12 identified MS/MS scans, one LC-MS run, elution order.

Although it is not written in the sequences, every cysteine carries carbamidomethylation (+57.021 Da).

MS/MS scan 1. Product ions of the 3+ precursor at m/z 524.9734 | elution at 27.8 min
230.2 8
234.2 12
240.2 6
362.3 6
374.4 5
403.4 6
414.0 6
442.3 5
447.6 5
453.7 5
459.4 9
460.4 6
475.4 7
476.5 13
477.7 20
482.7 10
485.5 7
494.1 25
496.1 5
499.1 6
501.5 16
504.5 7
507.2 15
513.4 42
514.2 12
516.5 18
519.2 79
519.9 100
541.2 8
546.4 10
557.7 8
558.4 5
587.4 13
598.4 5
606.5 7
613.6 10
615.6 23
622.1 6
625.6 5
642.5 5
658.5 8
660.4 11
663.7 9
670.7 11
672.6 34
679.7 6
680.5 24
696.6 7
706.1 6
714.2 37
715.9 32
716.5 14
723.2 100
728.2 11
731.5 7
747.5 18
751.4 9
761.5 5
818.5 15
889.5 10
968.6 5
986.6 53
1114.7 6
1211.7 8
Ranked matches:
1. KTTQKPAASNALKSK: 99%
Theoretical neutral mass: 1571.8995 Da
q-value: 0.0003
Protein: Activator of 90 kDa heat shock protein ATPase homolog 1 (AHSA1, A0A6J0TR72)
Taxon: Pogona vitticeps
Peak identities:
723.2	y14^2
519.2	parent-H2O^3
986.6	y10
714.2	b14^2
672.6	y13^2
494.1	y10^2
747.5	y7
818.5	y8
587.4	b5
476.5	b14^3 or y14-H2O^3
234.2	y2
660.4	y6
670.7	b13^2
482.7	y14^3
889.5	y9
546.4	y5
459.4	b4
230.2	b2
1211.7	b12
557.7	y11^2
606.5	b12^2
475.4	y4
622.1	y12^2
414.0	b8^2
362.3	y3
1114.7	y11
968.6	y10-H2O
642.5	y6-H2O
442.3	b4-NH3
374.4	y7^2

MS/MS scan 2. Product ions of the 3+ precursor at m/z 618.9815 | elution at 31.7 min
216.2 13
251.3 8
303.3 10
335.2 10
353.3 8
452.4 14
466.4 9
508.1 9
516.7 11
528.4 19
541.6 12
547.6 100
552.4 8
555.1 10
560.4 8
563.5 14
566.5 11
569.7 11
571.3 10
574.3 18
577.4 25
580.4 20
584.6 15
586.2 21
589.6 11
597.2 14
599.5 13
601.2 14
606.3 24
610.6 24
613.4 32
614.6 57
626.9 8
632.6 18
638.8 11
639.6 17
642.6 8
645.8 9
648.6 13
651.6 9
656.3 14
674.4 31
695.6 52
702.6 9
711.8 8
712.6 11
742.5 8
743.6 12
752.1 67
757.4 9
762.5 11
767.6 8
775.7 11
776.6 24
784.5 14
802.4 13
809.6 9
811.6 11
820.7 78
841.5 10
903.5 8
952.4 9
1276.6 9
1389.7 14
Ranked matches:
1. SKHIIEDETKQNEQR: 99%
Theoretical neutral mass: 1853.9232 Da
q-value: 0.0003
Protein: Adenomatous polyposis coli protein (APC, A0A6J0SLG9)
Taxon: Pogona vitticeps
Peak identities:
547.6	y13^3
820.7	y13^2
752.1	y12^2
695.6	y11^2
613.4	parent-H2O^3
674.4	y5
528.4	y4-H2O
574.3	y9^2
656.3	y5-H2O
1389.7	y11
784.5	y6-H2O
452.4	y7^2
802.4	y6
216.2	b2
712.6	b12^2
811.6	y13-H2O^2
516.7	y8^2
638.8	y10^2
335.2	b3-H2O
303.3	y2
1276.6	y10
466.4	b4
952.4	b8
903.5	y7
353.3	b3

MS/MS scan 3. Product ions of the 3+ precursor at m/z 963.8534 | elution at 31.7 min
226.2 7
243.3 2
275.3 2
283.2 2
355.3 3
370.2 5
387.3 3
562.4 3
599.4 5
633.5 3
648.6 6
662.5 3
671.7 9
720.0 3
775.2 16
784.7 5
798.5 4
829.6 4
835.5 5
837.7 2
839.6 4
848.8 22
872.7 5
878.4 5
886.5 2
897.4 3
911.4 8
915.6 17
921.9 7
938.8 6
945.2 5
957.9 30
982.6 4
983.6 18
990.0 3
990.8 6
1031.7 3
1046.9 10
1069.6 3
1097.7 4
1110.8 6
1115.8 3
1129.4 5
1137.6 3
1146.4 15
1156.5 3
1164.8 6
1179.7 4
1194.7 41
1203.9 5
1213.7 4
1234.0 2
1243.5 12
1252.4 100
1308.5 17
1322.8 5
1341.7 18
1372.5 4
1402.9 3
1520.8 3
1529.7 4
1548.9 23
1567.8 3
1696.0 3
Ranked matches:
1. SGNKPDAKIASSGKPEKPNPGPVATGEKK: 99%
Theoretical neutral mass: 2888.5356 Da
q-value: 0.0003
Protein: Cell cycle exit and neuronal differentiation protein 1 (CEND1, A0ABM5F8I4)
Taxon: Pogona vitticeps
Peak identities:
1252.4	y25^2
1194.7	y12
957.9	parent-H2O^3
1548.9	y15
848.8	b17^2
983.6	y10
1341.7	b14
1308.5	b27^2
915.6	b28^3
775.2	y15^2
1146.4	y23^2
1243.5	y25-H2O^2 or b26^2
1046.9	y21^2
671.7	b14^2
911.4	b9 or y18^2
1110.8	y22^2
1164.8	b24^2
370.2	b4-NH3
599.4	b6
784.7	b16^2
1203.9	y24^2
1322.8	y13
1097.7	y11
982.6	b10
1372.5	b28^2
798.5	b8
1213.7	b13
990.0	y20^2
1069.6	b11
1696.0	b17
633.5	y6
1567.8	b16
562.4	y5
1156.5	b12
275.3	y2
886.5	y9

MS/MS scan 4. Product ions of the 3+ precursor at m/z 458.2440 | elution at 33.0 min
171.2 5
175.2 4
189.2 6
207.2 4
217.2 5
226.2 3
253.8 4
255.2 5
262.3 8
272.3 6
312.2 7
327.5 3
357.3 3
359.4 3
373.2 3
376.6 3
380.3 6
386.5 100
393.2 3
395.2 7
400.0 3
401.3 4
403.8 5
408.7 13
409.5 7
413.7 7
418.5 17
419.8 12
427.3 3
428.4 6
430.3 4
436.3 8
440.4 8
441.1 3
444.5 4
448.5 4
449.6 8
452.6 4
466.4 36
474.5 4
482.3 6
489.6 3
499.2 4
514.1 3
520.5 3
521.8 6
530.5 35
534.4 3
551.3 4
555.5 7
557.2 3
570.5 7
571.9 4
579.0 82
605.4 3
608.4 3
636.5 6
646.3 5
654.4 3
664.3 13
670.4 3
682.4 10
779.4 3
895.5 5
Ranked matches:
1. TDPKDVARVESR: 99%
Theoretical neutral mass: 1371.7106 Da
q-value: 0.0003
Protein: phosphoenolpyruvate carboxykinase (GTP) (PCK2, A0ABM5EJ49)
Taxon: Pogona vitticeps
Peak identities:
386.5	y10^3
579.0	y10^2
466.4	y8^2
530.5	y9^2
408.7	y7^2
262.3	y2
646.3	y5
217.2	b2
175.2	y1
557.2	b5

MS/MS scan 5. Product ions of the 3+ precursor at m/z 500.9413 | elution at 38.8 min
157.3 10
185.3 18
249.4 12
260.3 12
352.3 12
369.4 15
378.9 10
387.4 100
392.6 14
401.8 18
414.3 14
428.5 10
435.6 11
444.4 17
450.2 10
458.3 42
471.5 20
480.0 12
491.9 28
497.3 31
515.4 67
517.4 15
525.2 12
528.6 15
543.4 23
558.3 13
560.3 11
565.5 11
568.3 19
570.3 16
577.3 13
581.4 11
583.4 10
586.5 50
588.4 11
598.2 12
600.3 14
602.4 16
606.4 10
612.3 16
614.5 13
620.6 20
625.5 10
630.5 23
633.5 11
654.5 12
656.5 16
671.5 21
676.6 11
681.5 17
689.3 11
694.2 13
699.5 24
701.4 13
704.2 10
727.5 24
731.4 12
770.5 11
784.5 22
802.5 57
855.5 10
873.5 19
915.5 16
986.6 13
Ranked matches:
1. [Acetyl]-MVLESVVADLLNR: 98%
Theoretical neutral mass: 1499.8018 Da
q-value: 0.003
Protein: Intermembrane lipid transfer protein VPS13C isoform X1 (VPS13C, A0A6J0SZB5)
Taxon: Pogona vitticeps
Peak identities:
515.4	y4 or b4
497.3	b4-H2O or y4-H2O
630.5	y5
602.4	b5
558.3	y10^2
986.6	b9 or y9
701.4	b6 or y6

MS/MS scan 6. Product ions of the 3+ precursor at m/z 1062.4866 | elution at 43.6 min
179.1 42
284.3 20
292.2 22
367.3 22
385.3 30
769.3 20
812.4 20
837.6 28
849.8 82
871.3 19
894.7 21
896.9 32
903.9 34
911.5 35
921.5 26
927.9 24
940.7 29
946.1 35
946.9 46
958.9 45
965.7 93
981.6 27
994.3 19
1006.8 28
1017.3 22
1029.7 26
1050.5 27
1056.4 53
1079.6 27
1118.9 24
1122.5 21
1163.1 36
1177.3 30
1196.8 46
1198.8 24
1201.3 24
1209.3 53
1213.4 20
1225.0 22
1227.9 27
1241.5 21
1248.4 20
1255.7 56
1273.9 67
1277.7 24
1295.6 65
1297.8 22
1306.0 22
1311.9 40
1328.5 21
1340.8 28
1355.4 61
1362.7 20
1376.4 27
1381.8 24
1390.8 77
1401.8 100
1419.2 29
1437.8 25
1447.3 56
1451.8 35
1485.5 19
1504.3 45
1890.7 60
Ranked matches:
1. SPVTPQGKADGSAVPGSRVHEEDDEYAGGLC: 90%
Theoretical neutral mass: 3184.4367 Da
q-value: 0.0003
Protein: Gamma-soluble NSF attachment protein (NAPG, A0A6J0TSN5)
Taxon: Pogona vitticeps
Peak identities:
849.8	b25^3
1390.8	b27^2
1273.9	b25^2
1295.6	b14
1355.4	b26^2
1890.7	y17
1209.3	b24^2
1056.4	parent-H2O^3
946.9	b28^3
1504.3	b30^2
179.1	y1
946.1	y17^2
1451.8	y28^2
903.9	b26^3
896.9	b19^2
385.3	b4
1419.2	b28^2
981.6	b10
1376.4	y12-H2O
1029.7	b21^2
1277.7	b14-H2O
927.9	b27^3
1381.8	b27-H2O^2
367.3	b4-H2O
292.2	y2
769.3	y7
284.3	b3

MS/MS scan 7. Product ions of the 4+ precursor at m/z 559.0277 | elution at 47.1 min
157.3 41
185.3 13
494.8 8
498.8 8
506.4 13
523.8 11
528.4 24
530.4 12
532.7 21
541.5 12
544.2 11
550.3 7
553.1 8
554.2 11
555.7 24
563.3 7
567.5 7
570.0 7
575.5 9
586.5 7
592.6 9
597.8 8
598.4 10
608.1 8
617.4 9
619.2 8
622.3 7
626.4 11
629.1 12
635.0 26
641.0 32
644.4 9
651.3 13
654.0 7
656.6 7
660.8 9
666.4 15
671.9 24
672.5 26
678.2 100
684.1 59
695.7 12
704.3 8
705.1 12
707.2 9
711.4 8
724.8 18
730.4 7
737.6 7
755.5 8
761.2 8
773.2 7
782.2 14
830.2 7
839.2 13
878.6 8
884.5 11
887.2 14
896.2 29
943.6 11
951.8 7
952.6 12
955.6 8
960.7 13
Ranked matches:
1. AIEENNNFSKMAEEKLTHK: 99%
Theoretical neutral mass: 2232.0845 Da
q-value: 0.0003
Protein: Stathmin (STMN1, A0A6J0UDX4)
Taxon: Pogona vitticeps
Peak identities:
684.1	y17^3
157.3	a2
641.0	y16^3
896.2	y15^2
724.8	y12^2
666.4	b12-H2O^2
782.2	y13^2
960.7	y16^2
839.2	y14^2
185.3	b2
651.3	y11^2
544.2	y9^2
626.4	y5
884.5	y7
608.1	y10^2
597.8	y15^3
955.6	y8
755.5	y6
737.6	y6-H2O

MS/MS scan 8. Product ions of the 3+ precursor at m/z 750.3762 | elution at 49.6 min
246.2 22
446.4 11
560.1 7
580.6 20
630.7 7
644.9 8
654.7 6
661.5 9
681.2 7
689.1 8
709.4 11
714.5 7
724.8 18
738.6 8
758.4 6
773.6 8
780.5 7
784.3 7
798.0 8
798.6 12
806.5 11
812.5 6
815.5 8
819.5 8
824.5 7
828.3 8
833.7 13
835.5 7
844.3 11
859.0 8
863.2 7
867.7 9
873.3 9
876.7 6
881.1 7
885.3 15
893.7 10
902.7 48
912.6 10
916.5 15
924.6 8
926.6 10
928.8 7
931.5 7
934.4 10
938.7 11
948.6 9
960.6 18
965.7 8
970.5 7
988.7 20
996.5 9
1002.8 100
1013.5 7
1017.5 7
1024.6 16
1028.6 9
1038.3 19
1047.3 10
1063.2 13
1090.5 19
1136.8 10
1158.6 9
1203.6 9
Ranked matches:
1. ALQARYEEEILSREDAEAR: 99%
Theoretical neutral mass: 2248.1084 Da
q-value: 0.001
Protein: Neurofilament light polypeptide (NEFL, A0ABM5EP57)
Taxon: Pogona vitticeps
Peak identities:
1002.8	b17^2
902.7	b15^2
246.2	y2
580.6	y10^2
1090.5	b9
1038.3	b18^2
916.5	y8-NH3
446.4	y4
709.4	y12^2
893.7	b15-H2O^2
1203.6	b10
644.9	y11^2
815.5	b7-NH3
924.6	y15-H2O^2
780.5	b13^2

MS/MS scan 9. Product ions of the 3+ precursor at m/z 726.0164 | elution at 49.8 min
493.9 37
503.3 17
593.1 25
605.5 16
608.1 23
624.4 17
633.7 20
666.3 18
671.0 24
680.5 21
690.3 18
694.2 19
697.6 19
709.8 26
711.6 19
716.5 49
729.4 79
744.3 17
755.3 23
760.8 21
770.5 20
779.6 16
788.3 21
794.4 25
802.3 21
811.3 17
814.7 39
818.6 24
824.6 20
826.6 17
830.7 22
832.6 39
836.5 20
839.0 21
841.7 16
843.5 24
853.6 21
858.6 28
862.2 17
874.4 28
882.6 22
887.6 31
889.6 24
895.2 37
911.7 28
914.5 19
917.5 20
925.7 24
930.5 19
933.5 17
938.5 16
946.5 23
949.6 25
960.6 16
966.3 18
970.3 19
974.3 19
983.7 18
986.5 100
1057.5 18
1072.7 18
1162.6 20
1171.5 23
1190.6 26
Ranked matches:
1. MIKMEPQFGGAPCPETVQR: 99%
Theoretical neutral mass: 2175.0275 Da
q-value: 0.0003
Protein: Spondin-1 (SPON1, A0A6J0TWF2)
Taxon: Pogona vitticeps
Peak identities:
986.5	y8
729.4	y6
493.9	y8^2
858.6	b7
1190.6	b11
889.6	y7
1171.5	y11
1057.5	y9
503.3	y4

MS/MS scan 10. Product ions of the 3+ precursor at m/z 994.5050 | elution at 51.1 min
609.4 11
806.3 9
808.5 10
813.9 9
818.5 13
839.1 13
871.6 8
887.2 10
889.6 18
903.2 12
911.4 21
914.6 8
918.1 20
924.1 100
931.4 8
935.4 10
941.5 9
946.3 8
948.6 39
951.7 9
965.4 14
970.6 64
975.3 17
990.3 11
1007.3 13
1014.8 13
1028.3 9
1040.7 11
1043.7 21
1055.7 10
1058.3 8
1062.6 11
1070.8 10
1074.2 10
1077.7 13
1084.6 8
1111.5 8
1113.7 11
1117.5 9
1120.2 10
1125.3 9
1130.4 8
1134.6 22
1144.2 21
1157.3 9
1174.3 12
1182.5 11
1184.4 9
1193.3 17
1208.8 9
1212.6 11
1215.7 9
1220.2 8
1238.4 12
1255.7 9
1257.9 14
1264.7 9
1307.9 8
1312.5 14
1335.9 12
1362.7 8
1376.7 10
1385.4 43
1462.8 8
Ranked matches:
1. VLPGTEVTVGHEEEQGGKWPYAGTAGAIK: 90%
Theoretical neutral mass: 2980.4931 Da
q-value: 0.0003
Protein: Glutamine amidotransferase-like class 1 domain-containing protein 3, mitochondrial (GATD3, A0ABM5FY16)
Taxon: Pogona vitticeps
Peak identities:
924.1	y27^3 or b18^2
1385.4	y27^2
948.6	y10
1134.6	y11
1043.7	y20^2
1193.3	y23^2
1257.9	y24^2
1376.7	y14
1117.5	y11-NH3
931.4	y10-NH3

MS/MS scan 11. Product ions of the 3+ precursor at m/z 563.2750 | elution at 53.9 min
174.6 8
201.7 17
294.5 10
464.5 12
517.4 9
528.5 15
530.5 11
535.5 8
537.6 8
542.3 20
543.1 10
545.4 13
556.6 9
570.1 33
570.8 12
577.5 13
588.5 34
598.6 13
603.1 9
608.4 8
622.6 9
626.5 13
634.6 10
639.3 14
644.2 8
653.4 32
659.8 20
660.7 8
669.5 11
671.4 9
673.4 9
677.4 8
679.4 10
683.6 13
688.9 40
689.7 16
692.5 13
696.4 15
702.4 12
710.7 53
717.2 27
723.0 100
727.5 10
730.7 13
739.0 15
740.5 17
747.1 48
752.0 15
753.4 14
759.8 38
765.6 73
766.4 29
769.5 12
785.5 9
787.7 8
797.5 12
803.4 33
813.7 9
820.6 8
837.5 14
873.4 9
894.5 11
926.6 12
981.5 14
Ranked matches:
1. SAYSGLQSGPYLMSAR: 99%
Theoretical neutral mass: 1686.8036 Da
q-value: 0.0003
Protein: Neurofilament light polypeptide (NEFL, A0ABM5EP57)
Taxon: Pogona vitticeps
Peak identities:
765.6	y14^2
740.5	y6
837.5	y7
981.5	y9
577.5	y5
464.5	y4
894.5	y8
669.5	b13-H2O^2
556.6	b11^2
820.6	y7-NH3

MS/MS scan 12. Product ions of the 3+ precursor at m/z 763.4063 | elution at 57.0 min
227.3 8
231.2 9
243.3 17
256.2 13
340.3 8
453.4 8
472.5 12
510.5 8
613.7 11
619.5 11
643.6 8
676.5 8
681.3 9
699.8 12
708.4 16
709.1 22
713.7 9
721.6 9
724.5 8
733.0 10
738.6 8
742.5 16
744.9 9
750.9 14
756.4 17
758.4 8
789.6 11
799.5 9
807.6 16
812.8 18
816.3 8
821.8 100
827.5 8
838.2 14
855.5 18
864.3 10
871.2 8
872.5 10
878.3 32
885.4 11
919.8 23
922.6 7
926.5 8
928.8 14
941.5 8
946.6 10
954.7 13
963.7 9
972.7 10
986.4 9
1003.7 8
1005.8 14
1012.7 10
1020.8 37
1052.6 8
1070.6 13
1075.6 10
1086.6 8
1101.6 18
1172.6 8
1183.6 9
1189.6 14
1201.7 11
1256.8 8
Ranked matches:
1. M[Oxidation]VQSKKDIENPEIIITATEL: 99%
Theoretical neutral mass: 2287.1981 Da
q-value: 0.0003
Protein: Pyridoxal kinase (PDXK, A0ABM5FY06)
Taxon: Pogona vitticeps
Peak identities:
821.8	b14^2
878.3	b15^2
855.5	y8-H2O
708.4	b12^2
742.5	y7-H2O
928.8	b16^2
1189.6	b10
1005.8	b18-H2O^2
619.5	b16^3
946.6	b8
1075.6	b9
510.5	b13^3
816.3	b7-NH3
1172.6	b10-NH3

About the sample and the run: Species: Pogona vitticeps. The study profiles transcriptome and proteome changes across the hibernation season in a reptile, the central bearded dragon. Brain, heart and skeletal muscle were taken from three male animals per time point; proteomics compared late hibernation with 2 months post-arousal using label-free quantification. The protein sample was treated with trypsin for digestion. These spectra were measured on Orbitrap Fusion Lumos. Fragments were measured at unit resolution, so match them within 0.5 m/z.